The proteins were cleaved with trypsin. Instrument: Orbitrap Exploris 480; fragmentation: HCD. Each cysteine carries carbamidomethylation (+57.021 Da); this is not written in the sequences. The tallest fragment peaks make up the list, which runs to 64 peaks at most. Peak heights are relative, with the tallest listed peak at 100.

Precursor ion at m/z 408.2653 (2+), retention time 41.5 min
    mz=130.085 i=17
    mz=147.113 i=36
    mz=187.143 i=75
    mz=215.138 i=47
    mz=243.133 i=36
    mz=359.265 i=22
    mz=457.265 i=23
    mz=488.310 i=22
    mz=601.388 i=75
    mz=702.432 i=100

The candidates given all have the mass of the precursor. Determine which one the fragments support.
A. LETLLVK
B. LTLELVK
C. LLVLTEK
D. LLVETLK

LTLELVK, candidate B.

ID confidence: confident, 98%
What each peak is:
130.085 → y1-NH3
147.113 → y1
187.143 → a2
215.138 → b2
243.133 → int(LE)
359.265 → y3
457.265 → b4
488.310 → y4
601.388 → y5
702.432 → y6